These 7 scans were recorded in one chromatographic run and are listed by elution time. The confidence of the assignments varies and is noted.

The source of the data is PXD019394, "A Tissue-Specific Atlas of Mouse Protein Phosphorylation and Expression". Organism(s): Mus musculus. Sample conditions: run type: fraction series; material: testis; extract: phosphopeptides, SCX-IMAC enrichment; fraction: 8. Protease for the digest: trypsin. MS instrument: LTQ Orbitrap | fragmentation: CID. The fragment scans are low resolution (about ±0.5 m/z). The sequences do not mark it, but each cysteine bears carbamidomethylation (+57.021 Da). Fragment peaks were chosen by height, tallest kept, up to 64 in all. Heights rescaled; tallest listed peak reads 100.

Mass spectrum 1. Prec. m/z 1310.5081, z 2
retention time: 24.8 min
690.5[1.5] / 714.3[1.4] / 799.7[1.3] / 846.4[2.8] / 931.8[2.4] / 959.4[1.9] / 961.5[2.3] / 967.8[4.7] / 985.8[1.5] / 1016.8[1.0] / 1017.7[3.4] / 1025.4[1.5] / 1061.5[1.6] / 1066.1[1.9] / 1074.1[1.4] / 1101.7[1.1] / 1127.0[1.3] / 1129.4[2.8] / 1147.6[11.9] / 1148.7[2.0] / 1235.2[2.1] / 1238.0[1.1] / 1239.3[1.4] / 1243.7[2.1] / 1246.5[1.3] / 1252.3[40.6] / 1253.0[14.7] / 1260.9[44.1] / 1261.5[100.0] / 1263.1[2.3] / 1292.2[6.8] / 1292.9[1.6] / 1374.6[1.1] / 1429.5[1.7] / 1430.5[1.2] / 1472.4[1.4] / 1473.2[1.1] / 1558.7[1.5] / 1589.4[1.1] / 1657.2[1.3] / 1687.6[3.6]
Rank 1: NNTAADTEDEES[Phospho]DGEDRGGGTSGVR isolated at M+1
Conf.: fairly high, 85%
Other candidates: something unlisted (very low, 15%)
Peak identities: 846.4 -> y9, 961.5 -> y10, 967.8 -> y19-H3PO4²⁺, 1129.4 -> y12-H2O, 1147.6 -> y12, 1148.7 -> y12+i, 1253.0 -> y24²⁺, 1260.9 -> prec-H3PO4²⁺, 1374.6 -> b13-H3PO4, 1687.6 -> y16

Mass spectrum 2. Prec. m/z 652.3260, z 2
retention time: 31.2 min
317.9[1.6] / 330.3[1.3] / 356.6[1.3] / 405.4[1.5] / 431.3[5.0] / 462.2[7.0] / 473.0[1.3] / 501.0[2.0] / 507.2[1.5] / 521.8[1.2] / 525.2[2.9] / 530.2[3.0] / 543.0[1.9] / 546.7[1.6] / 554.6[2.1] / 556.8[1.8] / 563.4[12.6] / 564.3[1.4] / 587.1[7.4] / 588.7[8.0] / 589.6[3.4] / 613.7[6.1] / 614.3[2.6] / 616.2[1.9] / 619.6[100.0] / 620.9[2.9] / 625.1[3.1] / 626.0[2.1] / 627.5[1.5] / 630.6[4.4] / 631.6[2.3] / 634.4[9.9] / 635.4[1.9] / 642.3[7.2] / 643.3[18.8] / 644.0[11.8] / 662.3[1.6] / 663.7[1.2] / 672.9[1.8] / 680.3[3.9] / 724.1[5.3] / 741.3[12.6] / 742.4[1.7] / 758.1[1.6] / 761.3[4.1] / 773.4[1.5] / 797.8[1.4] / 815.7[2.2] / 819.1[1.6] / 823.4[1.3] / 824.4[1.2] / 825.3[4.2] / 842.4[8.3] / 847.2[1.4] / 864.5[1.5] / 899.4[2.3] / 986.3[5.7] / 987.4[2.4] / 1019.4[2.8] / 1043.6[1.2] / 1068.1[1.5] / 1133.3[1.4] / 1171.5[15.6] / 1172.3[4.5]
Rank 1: GLNEEVVTGSGKN
Conf.: high, 99%
Peak identities: 462.2 -> y5, 525.2 -> b5-H2O, 563.4 -> y6, 564.3 -> y6+i, 614.3 -> a6, 642.3 -> b6, 643.3 -> prec-H2O²⁺, 741.3 -> b7, 742.4 -> b7+i, 761.3 -> y8, 825.3 -> b8-NH3, 842.4 -> b8, 899.4 -> b9, 986.3 -> b10, 987.4 -> b10+i, 1019.4 -> y10, 1171.5 -> b12, 1172.3 -> b12+i

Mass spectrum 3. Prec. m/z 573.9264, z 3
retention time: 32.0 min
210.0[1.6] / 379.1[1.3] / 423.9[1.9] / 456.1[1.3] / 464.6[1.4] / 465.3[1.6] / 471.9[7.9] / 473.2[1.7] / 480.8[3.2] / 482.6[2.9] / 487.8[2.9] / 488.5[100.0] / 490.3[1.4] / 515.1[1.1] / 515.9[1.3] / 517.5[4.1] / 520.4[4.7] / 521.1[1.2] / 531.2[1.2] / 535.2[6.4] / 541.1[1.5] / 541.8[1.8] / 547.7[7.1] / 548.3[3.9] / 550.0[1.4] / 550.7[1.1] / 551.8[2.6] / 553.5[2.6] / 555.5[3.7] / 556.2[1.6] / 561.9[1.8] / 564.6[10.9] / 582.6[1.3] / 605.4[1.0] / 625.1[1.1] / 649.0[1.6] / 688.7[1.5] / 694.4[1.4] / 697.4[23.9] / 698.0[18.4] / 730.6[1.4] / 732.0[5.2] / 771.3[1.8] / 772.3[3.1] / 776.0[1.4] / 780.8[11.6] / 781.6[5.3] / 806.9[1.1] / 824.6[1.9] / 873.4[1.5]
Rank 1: ASS[Phospho]PSDTFSNKDGVVK isolated at M+1
Conf.: fairly high, 95%
Peak identities: 480.8 -> b9²⁺, 547.7 -> y10²⁺, 697.4 -> y13²⁺, 732.0 -> y14-H3PO4²⁺, 780.8 -> y14²⁺

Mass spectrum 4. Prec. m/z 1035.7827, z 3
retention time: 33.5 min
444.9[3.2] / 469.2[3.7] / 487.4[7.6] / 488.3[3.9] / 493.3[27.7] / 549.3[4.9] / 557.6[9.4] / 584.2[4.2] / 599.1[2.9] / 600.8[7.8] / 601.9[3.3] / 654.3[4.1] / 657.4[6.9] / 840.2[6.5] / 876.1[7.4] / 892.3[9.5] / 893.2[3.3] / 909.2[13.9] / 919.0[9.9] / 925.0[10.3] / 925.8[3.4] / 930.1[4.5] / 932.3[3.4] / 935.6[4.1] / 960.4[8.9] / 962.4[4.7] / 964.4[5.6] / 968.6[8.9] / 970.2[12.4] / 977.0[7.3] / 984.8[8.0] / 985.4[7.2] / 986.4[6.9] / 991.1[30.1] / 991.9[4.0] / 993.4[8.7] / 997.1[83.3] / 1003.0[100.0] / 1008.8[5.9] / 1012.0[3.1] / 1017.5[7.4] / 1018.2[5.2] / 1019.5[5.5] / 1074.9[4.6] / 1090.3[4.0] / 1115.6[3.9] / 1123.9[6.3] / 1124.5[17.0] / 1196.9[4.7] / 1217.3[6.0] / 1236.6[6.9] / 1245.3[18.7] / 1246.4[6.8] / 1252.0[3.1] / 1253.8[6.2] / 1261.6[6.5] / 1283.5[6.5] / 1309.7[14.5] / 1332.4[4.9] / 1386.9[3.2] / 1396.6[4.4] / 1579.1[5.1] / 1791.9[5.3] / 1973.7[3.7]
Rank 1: ALEEGDGSVS[Phospho]GSSPRS[Phospho]DISQPASQDGVRR isolated at M+1
Conf.: low, 45%
Other candidates: ALEEGDGSVSGSS[Phospho]PRS[Phospho]DISQPASQDGVRR isolated at M+1 (very low, 20%); ALEEGDGSVS[Phospho]GSS[Phospho]PRSDISQPASQDGVRR isolated at M+1 (very low, 20%); ALEEGDGSVSGS[Phospho]SPRS[Phospho]DISQPASQDGVRR isolated at M+1 (very low, 5%)
Same sequence; the site is what is uncertain.
Peak identities for the first candidate: 444.9 -> y8²⁺, 469.2 -> y4-H2O, 487.4 -> y4, 493.3 -> y9²⁺, 557.6 -> y10²⁺, 600.8 -> y11²⁺, 654.3 -> b7-H2O, 657.4 -> y12²⁺, 876.1 -> y16-H3PO4²⁺, 925.0 -> y16²⁺, 968.6 -> y17²⁺, 985.4 -> y9, 1003.0 -> prec-H3PO4³⁺, 1196.9 -> y23-H3PO4²⁺, 1217.3 -> y22²⁺, 1236.6 -> y23-H2O²⁺, 1245.3 -> y23²⁺, 1252.0 -> b24²⁺, 1309.7 -> b25²⁺, 1973.7 -> b19-H2O

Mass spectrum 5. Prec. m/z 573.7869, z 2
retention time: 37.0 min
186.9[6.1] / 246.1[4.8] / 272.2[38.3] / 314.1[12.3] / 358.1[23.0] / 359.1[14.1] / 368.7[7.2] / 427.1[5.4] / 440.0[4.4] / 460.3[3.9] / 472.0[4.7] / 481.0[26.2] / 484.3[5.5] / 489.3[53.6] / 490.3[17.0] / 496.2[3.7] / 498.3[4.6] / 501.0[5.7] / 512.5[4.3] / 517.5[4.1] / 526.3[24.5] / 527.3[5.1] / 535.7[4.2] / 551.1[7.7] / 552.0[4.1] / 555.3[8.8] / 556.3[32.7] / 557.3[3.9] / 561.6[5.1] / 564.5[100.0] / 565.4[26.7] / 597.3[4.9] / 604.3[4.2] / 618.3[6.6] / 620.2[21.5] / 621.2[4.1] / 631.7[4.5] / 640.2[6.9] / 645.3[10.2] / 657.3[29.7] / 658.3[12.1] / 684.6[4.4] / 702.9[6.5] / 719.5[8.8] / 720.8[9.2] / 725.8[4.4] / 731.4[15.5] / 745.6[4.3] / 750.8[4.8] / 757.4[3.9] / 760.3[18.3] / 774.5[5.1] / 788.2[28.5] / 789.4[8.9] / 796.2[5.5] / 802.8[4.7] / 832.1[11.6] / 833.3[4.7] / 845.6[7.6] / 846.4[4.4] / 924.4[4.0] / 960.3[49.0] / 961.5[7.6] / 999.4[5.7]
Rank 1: GQQLVMMPN[Deamidated]K
Conf.: medium, 80%
Other candidates: GQQLVMMPNK isolated at M+1 (very low, 10%)
The extra dalton could be deamidation or an isotope peak.
Peak identities for the first candidate: 314.1 -> b3, 490.3 -> y4, 498.3 -> a5, 526.3 -> b5, 527.3 -> b5+i, 564.5 -> prec-H2O²⁺, 604.3 -> y5-NH3, 640.2 -> b6-NH3, 657.3 -> b6, 658.3 -> b6+i

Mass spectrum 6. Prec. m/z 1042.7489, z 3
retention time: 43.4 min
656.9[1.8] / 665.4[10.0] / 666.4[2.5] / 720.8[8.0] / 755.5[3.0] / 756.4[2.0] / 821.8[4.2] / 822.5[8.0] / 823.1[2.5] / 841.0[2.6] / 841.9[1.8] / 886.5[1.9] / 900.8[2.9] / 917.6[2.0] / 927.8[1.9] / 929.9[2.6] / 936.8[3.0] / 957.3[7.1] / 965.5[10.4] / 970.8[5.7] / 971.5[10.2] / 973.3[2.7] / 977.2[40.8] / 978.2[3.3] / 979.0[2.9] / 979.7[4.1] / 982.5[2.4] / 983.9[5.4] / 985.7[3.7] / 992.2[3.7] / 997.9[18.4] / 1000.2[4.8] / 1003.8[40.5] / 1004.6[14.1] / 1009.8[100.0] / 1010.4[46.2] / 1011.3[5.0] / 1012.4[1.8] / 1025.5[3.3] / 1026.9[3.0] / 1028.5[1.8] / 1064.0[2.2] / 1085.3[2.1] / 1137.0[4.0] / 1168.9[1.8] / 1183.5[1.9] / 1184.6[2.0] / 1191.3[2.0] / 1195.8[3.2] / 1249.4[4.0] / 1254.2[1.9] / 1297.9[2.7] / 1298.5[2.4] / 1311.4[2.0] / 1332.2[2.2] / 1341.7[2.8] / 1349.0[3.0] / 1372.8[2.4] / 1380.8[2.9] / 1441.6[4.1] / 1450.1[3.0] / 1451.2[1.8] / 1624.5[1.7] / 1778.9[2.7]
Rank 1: ASATSLS[Phospho]GSDS[Phospho]ETEGKQPCSDDFKDAFK isolated at M+1
Conf.: very low, 20%
Other candidates: ASATSLS[Phospho]GSDSET[Phospho]EGKQPCSDDFKDAFK isolated at M+1 (very low, 15%); ASATSLSGS[Phospho]DS[Phospho]ETEGKQPCSDDFKDAFK isolated at M+1 (very low, 10%); ASATSLSGS[Phospho]DSET[Phospho]EGKQPCSDDFKDAFK isolated at M+1 (very low, 10%); something unlisted (low, 45%)
Same sequence; the site is what is uncertain.
Peak identities for the first candidate: 665.4 -> y11²⁺, 821.8 -> y14²⁺, 957.3 -> b10, 1009.8 -> prec-H3PO4³⁺, 1332.2 -> b25-H3PO4²⁺, 1349.0 -> y24-H3PO4²⁺

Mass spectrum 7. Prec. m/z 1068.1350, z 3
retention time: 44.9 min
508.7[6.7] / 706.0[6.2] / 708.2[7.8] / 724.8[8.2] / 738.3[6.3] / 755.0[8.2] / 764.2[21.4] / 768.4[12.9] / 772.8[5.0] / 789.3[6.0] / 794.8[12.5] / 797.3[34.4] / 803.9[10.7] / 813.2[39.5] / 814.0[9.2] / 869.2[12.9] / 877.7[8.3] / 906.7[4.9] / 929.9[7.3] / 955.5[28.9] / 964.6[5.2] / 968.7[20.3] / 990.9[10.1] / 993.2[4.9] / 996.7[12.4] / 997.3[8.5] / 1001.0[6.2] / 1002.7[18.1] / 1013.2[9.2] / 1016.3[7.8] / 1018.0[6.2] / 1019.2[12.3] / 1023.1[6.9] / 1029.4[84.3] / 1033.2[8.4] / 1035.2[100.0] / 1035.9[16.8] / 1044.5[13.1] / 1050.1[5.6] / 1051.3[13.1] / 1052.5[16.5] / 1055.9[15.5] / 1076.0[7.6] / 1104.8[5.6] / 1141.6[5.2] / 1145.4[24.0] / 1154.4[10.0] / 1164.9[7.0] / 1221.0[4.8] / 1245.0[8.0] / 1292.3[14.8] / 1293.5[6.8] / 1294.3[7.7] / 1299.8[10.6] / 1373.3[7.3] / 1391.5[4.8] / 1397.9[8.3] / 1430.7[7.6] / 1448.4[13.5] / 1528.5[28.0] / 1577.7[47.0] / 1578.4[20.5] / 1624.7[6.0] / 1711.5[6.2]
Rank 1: SLGYHSGAGYSPDGVEPIS[Phospho]PVSS[Phospho]PSLTHDK isolated at M+1
Conf.: medium, 70%
Other candidates: SLGYHSGAGYSPDGVEPIS[Phospho]PVS[Phospho]SPSLTHDK isolated at M+1 (very low, 5%); SLGYHSGAGYSPDGVEPISPVS[Phospho]S[Phospho]PSLTHDK isolated at M+1 (very low, 5%); something unlisted (very low, 20%)
Same sequence; the site is what is uncertain.
Peak identities for the first candidate: 724.8 -> b15²⁺, 764.2 -> y13²⁺ or y14-H3PO4²⁺, 789.3 -> b16²⁺, 797.3 -> y7, 813.2 -> y14²⁺ or b9-NH3, 877.7 -> y15²⁺ or y16-H3PO4²⁺, 955.5 -> y17²⁺, 968.7 -> b19-H2O²⁺ or y28-H3PO4³⁺, 993.2 -> b10, 1001.0 -> y28³⁺, 1013.2 -> y18²⁺ or b29-H2O³⁺, 1019.2 -> b29³⁺, 1035.2 -> prec-H3PO4³⁺, 1051.3 -> y9, 1052.5 -> y19-H2O²⁺ or y10-H3PO4, 1055.9 -> y20-H3PO4²⁺, 1076.0 -> b21²⁺, 1104.8 -> y20²⁺, 1154.4 -> b23-H3PO4²⁺, 1292.3 -> b13, 1448.4 -> b15, 1528.5 -> b29²⁺, 1577.7 -> b16, 1624.7 -> y14